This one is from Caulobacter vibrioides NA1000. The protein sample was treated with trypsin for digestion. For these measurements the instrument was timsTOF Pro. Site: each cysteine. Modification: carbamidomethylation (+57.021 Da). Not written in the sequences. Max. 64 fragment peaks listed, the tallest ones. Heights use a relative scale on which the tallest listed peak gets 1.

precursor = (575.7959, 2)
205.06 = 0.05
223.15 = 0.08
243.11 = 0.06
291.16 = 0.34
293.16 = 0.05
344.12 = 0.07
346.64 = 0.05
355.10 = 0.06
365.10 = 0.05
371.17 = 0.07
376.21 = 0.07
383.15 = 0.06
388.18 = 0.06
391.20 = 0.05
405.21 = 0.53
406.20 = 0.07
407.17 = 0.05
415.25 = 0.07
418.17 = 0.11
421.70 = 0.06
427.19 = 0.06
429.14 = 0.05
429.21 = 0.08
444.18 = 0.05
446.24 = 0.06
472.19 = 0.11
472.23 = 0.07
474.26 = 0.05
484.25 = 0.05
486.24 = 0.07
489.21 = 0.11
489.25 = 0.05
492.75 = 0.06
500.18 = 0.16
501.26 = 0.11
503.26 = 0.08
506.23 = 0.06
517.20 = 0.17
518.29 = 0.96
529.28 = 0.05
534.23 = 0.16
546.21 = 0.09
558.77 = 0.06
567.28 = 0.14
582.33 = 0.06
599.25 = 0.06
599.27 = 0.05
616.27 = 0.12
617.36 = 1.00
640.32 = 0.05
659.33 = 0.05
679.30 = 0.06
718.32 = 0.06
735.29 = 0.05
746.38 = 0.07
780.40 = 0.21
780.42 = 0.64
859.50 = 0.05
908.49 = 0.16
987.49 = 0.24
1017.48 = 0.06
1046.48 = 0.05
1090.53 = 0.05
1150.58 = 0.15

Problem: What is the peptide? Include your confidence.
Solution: AGNQYVINGSK
How sure: high

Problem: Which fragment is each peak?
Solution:
243.11 b3
291.16 y3
371.17 b4
388.18 y4-NH3
391.20 internal QYV
405.21 y4
501.26 y5-NH3
503.26 y9-NH3++
506.23 a5
517.20 b5-NH3
518.29 y5
534.23 b5
567.28 precursor-NH3++
616.27 b6-NH3
617.36 y6
746.38 b7
780.42 y7
908.49 y8
1150.58 precursor

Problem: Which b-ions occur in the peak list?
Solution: b3, b4, b5 and b7.

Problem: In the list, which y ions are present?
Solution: y3, y4, y5, y6, y7 and y8.

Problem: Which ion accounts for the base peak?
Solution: The peak at m/z 617.36 is the ion y6, which here means the last 6 residues (VINGSK), charge 1+.